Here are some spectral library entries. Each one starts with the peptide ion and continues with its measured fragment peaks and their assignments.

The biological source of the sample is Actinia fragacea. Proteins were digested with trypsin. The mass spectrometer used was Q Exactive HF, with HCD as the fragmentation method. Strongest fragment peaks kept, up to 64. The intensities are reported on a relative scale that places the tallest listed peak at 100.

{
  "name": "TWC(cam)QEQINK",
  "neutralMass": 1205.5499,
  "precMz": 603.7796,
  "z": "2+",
  "msms": [[101.071, 32, "immonium Q"], [102.055, 28, "immonium E"], [110.071, 21], [120.080, 13], [129.065, 36], [129.102, 100, "y1-H2O"], [130.049, 10], [130.065, 8], [130.086, 18, "y1-NH3"], [132.080, 22], [133.042, 19, "immonium C(cam)"], [136.075, 24], [147.076, 28], [147.112, 40, "y1"], [156.076, 11], [159.091, 22, "immonium W"], [175.118, 19], [185.091, 11], [187.086, 21], [197.127, 21], [201.122, 18], [203.101, 8], [210.426, 10], [212.101, 12], [213.086, 13], [215.138, 28], [226.117, 10], [228.133, 21], [229.117, 36], [231.096, 11], [233.091, 9], [240.097, 18], [243.132, 23], [244.092, 8], [244.164, 14], [245.075, 11], [246.143, 10], [250.117, 33], [258.107, 17], [260.138, 71, "a2"], [260.158, 12], [261.155, 20, "y2"], [288.133, 27, "b2"], [289.095, 17], [302.169, 12], [325.185, 17], [326.169, 20], [341.144, 13], [343.196, 8], [344.180, 14], [347.228, 10], [357.174, 9], [358.157, 10], [371.190, 10, "int(EQI)"], [374.237, 10, "y3"], [418.137, 10, "int(C(cam)QE)"], [546.195, 17, "int(C(cam)QEQ)"], [631.337, 10, "y5"], [733.368, 9], [759.394, 12, "y6"], [800.445, 41], [919.426, 39, "y7"], [928.539, 10], [963.428, 12]]
}
Certainty: secure, 99%

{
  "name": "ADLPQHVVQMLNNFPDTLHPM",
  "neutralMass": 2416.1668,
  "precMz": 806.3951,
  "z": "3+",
  "msms": [[101.071, 10, "immonium Q"], [104.053, 25, "immonium M"], [110.071, 27, "immonium H"], [120.080, 25, "immonium F"], [147.112, 6], [187.071, 7, "b2"], [187.107, 40], [215.102, 11], [226.118, 12, "int(PQ)"], [228.133, 15, "int(VQ)"], [229.092, 15, "int(NN)"], [234.123, 10], [235.117, 7, "int(HP)"], [247.110, 37, "y2"], [314.133, 7, "int(PDT)"], [352.195, 8, "int(TLH)"], [363.175, 7, "int(PQH)"], [366.157, 15, "y3-H2O"], [384.168, 27, "y3"], [405.692, 20, "y7++"], [423.257, 7], [427.220, 7, "int(PDTL)"], [459.242, 15], [462.244, 11, "int(PQHV)"], [494.295, 6], [494.761, 30, "b9++"], [536.280, 39], [547.197, 6], [560.280, 16, "b10++"], [561.316, 8], [564.274, 74, "int(PDTLH)"], [598.298, 13, "y5"], [634.326, 7, "a6"], [641.361, 7], [662.321, 14, "b6"], [689.369, 15, "int(PQHVVQ)"], [699.397, 7], [711.340, 9], [713.324, 12, "y6"], [733.393, 8, "a7"], [761.389, 29, "b7"], [797.935, 8], [802.453, 7], [810.377, 100, "y7"], [820.412, 8], [825.382, 7], [851.498, 39], [860.458, 33, "b8"], [933.493, 8], [939.426, 11, "y8-H2O"], [957.442, 14, "y8"], [960.518, 7, "a9"], [966.526, 17], [988.515, 52, "b9"], [1037.558, 12], [1071.487, 11, "y9"], [1073.600, 7], [1119.555, 39, "b10"], [1138.609, 11], [1168.504, 10, "y10-NH3"], [1185.528, 19, "y10"], [1225.634, 6], [1232.641, 14, "b11"], [1397.670, 8]]
}
Certainty: secure, 99%